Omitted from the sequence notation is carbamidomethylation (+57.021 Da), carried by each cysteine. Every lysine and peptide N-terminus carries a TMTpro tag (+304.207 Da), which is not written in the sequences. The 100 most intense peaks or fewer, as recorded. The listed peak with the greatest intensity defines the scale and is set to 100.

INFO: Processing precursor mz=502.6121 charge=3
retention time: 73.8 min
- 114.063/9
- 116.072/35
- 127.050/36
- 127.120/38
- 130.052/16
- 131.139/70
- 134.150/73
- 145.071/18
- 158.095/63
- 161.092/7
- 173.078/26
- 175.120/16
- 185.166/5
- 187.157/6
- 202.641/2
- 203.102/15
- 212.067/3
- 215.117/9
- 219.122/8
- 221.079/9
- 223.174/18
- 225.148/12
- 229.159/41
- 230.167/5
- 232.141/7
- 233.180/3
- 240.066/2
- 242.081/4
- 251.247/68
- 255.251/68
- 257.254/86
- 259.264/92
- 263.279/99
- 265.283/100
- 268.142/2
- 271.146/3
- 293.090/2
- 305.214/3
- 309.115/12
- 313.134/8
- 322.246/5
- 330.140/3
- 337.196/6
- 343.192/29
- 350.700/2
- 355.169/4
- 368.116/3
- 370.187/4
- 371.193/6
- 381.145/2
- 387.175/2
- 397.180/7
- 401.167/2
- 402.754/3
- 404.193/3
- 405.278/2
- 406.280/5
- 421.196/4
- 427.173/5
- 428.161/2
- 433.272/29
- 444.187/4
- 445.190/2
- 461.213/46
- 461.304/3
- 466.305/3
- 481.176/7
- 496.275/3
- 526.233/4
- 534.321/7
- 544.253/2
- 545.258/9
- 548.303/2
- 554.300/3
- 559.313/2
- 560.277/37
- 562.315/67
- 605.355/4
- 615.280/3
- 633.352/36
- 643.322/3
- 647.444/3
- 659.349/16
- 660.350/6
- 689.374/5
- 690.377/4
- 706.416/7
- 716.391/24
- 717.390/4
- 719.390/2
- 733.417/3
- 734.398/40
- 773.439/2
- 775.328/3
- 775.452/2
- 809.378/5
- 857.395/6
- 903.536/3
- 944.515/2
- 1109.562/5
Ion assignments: y1 = 175.120, y2 = 232.141, y4 = 404.193, y5 = 461.213, y6 = 560.277, y7 = 659.349, y10 = 944.515, b1 = 433.272, b2 = 562.315, b3 = 633.352, b4 = 734.398, y1-NH3 = 158.095, y2-NH3 = 215.117, y3-NH3 = 330.140, y5-NH3 = 444.187, b4-H2O = 716.391, a1 = 405.278, a2 = 534.321, a3 = 605.355, intact tag = 305.214, reporter ion = 127.120, reporter ion = 131.139, reporter ion = 134.150, y5-NH3 13C = 445.190, y7 13C = 660.350, b4-H2O 13C = 717.390
Rank 1: QEATLVVGGDGR
Probability: 99%
PTMs: only the fixed ones | Elemental formula: C57[13C]7H109N17[15N]2O22 | Calculated monoisotopic mass: 1504.8170 Da | Precursor error: -1.7 ppm | Bond coverage: 10 of 11 | Protein match: Phosphoglucomutase-1 (Pgm1, A0A8C2N9R4) | Location: 53-64 | Species: Cricetulus griseus

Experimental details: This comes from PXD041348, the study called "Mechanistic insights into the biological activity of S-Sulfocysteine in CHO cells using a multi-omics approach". Source organism: Cricetulus griseus. Conditions of this sample: run type: fraction series; strain: CHO-K1 GS; material: cells; extract: tryptic peptides, high pH reversed-phase fraction; fraction: fraction 1. Digestion enzyme: trypsin. Mass spectrometer used: timsTOF Pro.